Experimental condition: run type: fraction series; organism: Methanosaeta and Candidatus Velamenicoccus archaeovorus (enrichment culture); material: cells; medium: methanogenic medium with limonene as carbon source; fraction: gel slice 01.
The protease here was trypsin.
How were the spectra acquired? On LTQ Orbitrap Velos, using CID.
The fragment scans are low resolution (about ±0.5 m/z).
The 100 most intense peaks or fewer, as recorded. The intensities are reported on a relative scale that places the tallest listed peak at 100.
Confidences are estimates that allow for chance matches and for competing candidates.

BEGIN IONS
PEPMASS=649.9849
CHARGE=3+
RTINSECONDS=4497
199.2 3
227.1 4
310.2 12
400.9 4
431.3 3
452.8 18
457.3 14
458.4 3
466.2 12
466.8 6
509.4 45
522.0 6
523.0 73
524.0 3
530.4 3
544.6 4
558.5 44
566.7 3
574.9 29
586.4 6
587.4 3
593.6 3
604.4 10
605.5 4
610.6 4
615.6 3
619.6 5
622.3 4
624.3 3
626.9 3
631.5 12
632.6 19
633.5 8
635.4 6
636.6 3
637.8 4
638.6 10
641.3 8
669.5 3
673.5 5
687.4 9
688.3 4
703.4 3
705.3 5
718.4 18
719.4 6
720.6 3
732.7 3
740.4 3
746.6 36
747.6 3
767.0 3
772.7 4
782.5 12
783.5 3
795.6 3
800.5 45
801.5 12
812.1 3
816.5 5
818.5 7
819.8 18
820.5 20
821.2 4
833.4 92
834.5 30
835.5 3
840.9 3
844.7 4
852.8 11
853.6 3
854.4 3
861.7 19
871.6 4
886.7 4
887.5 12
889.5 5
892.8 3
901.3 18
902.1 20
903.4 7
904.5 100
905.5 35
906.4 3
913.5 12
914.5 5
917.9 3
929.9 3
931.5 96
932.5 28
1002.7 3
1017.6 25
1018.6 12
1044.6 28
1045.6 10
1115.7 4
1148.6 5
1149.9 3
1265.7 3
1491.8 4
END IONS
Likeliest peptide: IIDDETLMIADNFFYK
Confidence in the match: confident
Mods: none; Monoisotopic mass: 1946.9336 Da; Precursor error: -0.4 ppm; Matched intensity: 76%; Bond coverage: 11 of 15; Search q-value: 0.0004; Order not fixed by the main ion series: D3-T6
Peak assignments:
199.2 → a2+
227.1 → b2+
310.2 → y2+
452.8 → y7++
457.3 → y3+ or b4+
466.2 → b8++
509.4 → y8++
523.0 → b9++
558.5 → b10++
574.9 → y9++
604.4 → y4+
605.5 → y4+ iso1
631.5 → y10++
687.4 → b6+
688.3 → b6+ iso1
718.4 → y5+
719.4 → y5+ iso1
746.6 → y12++ or b13++
782.5 → b7-H2O+
783.5 → b7-H2O+ iso1
800.5 → b7+
801.5 → b7+ iso1
819.8 → b14++
833.4 → y6+
834.5 → y6+ iso1
861.7 → y14++
901.3 → b15++
904.5 → y7+
905.5 → y7+ iso1
913.5 → b8-H2O+
914.5 → b8-H2O+ iso1
917.9 → y15++
931.5 → b8+
932.5 → b8+ iso1
1017.6 → y8+
1018.6 → y8+ iso1
1044.6 → b9+
1045.6 → b9+ iso1
1115.7 → b10+
1148.6 → y9+